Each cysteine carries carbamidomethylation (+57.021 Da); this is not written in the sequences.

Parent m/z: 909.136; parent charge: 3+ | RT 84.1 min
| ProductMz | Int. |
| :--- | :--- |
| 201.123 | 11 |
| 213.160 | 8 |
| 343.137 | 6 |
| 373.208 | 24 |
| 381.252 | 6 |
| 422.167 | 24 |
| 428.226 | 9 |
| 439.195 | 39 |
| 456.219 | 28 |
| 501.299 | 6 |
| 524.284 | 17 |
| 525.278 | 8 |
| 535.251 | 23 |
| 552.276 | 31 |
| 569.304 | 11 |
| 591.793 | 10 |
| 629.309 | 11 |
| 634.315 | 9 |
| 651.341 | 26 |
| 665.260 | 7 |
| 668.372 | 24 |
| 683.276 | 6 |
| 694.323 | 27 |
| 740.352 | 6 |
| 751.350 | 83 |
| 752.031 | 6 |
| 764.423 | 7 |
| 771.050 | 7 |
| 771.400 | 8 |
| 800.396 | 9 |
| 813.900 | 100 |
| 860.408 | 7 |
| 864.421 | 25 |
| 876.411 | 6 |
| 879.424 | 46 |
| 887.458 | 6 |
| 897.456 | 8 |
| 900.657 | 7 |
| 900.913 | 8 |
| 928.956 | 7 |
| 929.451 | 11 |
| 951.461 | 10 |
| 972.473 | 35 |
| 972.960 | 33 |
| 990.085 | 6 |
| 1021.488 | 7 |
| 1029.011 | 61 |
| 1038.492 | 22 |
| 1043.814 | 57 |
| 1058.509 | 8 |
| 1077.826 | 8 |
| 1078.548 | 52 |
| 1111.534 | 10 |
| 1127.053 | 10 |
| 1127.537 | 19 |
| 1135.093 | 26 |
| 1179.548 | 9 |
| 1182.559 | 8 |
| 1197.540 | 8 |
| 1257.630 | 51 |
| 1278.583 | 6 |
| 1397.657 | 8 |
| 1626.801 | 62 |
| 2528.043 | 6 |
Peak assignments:
201.12 → IS internal
213.16 → LV internal
343.14 → b(4)
373.21 → y(3)
428.23 → a(5)
439.20 → b(5)-17
456.22 → b(5)
501.30 → y(4)
552.28 → b(6)-17
569.30 → b(6)
651.34 → b(7)-17
668.37 → b(7)
764.42 → b(8)-17
813.90 → y(15)^2
879.42 → y(16)^2
928.96 → y(17)^2
929.45 → y(17)^2 M+1
972.47 → y(18)^2
1029.01 → y(19)^2
1078.55 → y(20)^2
1135.09 → y(21)^2
1257.63 → y(11)
1626.80 → y(15)
Potential peptides:
  GGNNLLVISVMPGSQPSLNSEEKPEK via the M+1 peak (prob. 90%)
Modifications: none | Molecular formula: C116H194N32O41S | Monoisotopic mass: 2723.3800 Da | Intensity explained: 54% | Source protein: Zinc finger protein 827 (ZNF827, Q17R98) | Location: 992-1017 | Taxon: Homo sapiens | Neutral mass: 2724.386 Da (M+1 peak)

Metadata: Sampled organism(s): Homo sapiens. The sample: strain: U2OS; treatment: hydroxyurea; time: 2 h; extract: His10-SUMO-2 conjugate purification (denaturing). Digested with trypsin. Fragmentation = HCD.